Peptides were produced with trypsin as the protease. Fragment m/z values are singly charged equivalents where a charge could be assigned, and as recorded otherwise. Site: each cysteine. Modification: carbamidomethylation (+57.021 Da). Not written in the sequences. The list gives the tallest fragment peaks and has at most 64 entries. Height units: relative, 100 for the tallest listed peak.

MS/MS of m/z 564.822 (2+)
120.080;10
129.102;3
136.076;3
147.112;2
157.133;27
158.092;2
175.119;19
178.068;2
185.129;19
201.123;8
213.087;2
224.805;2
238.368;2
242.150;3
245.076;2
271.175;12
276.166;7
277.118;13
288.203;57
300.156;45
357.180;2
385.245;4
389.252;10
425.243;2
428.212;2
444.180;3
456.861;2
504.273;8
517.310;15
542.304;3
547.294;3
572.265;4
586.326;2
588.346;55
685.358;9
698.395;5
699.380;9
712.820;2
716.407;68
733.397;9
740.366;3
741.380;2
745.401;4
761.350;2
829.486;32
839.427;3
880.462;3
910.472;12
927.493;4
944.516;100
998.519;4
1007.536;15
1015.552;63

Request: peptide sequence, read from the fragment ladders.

For the precursor at m/z 564.822 in charge state 2+, the neutral mass is 1127.629 Da.

y-ion series, C-terminus onward, starting at 19.018 (water plus a proton):
y1 175.119: +156.101 = R
y2 276.166: +101.047 = T
y3 389.252: +113.086 = L/I
y4 517.310: +128.058 = Q
y5 588.346: +71.036 = A
y6 716.407: +128.061 = Q
y7 829.486: +113.079 = L/I
y8 944.516: +115.030 = D
y9 1015.552: +71.036 = A
Spacing between the final y ion and MH+: 113.08 = L/I

The b-ion series, read from the N-terminus, with a start of 1.007 (one proton):
b2 185.129: +184.122 = a gap, perhaps A + L/I
b3 300.156: +115.027 = D

The spectrum is assigned to IADLQAQLTR, calculated mass 1127.630 Da. Caveat: nothing in these steps tells L from I.

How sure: confident
Fragment annotation: 175.119: y1, 276.166: y2, 389.252: y3, 517.310: y4, 588.346: y5, 716.407: y6, 829.486: y7, 944.516: y8, 1015.552: y9, 185.129: b2, 300.156: b3, 158.092: y1-NH3, 698.395: y6-H2O, 699.380: y6-NH3, 927.493: y8-NH3, 998.519: y9-NH3, 157.133: a2, 242.150: int(LQ), 357.180: int(DLQ), 428.212: int(ADLQ)